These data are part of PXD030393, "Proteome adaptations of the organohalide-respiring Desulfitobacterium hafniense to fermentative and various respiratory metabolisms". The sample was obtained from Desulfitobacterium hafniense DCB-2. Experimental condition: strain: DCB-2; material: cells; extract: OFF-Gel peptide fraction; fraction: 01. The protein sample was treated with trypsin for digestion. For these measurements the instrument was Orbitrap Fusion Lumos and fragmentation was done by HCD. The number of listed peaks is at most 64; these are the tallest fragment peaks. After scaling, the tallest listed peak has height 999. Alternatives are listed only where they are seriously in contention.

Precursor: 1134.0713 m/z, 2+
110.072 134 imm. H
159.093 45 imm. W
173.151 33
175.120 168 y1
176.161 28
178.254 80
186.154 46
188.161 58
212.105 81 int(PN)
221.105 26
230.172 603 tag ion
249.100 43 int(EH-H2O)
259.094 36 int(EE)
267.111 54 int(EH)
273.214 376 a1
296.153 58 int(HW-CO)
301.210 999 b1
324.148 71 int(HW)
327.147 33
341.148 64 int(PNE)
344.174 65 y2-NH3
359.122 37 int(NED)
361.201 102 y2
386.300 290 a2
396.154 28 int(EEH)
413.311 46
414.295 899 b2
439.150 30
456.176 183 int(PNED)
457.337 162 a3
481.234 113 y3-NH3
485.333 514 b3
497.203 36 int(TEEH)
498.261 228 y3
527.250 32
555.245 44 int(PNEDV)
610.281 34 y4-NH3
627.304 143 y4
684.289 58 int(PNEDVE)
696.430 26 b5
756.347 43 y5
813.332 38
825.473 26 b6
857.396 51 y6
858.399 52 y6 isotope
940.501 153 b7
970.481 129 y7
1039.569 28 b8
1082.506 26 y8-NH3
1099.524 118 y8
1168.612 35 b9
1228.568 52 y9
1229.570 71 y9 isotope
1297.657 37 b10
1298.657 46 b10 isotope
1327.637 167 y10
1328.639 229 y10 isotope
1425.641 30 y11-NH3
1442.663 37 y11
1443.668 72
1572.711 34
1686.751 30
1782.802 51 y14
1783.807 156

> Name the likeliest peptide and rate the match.
[+229.1629]-ALAPNEDVEELTEEHWR
Match confidence: firm
Close rivals: -

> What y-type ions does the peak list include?
y1, y2, y3, y4, y5, y6, y7, y8, y9, y10, y11 and y14.

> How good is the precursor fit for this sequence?
A theoretical m/z of 1134.0607 puts the error at +9.3 ppm.